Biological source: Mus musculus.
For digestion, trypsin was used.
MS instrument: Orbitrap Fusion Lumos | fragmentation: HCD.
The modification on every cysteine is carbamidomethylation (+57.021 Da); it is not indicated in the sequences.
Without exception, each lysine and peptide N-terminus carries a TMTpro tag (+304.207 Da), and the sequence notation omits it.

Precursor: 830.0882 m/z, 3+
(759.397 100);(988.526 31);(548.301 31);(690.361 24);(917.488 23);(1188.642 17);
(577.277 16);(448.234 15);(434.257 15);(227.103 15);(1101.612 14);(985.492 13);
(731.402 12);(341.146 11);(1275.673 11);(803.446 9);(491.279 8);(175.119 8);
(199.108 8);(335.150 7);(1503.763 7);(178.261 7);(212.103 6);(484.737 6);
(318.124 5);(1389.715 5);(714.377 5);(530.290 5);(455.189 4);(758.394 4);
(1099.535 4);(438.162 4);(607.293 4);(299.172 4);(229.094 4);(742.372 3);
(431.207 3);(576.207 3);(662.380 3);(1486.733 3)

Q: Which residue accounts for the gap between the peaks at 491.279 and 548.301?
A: The two peaks differ by 57.022; this matches glycine (G), residue mass 57.021.

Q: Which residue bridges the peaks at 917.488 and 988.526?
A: Between the peaks lies a gap of 71.038, matching alanine (A), for which the residue mass is 71.037.

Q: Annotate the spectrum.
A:
175.119	y1
335.150	y2
448.234	y3
577.277	y4
690.361	y5
803.446	y6
917.488	y7
988.526	y8
1101.612	y9
1188.642	y10
1275.673	y11
1389.715	y12
1503.763	y13
434.257	b1
491.279	b2
548.301	b3
759.397	b5
985.492	b7
1099.535	b8
318.124	y2-17
431.207	y3-17
1486.733	y13-17
530.290	b3-18
742.372	b5-17
731.402	a5
199.108	internal-PE-28
212.103	internal-PN
227.103	internal-PE
229.094	internal-NN
299.172	internal-LAN
341.146	internal-NPE
455.189	internal-NPEN

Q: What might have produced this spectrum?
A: EGGPNPENNSSLANILELCR (prob. 0.99)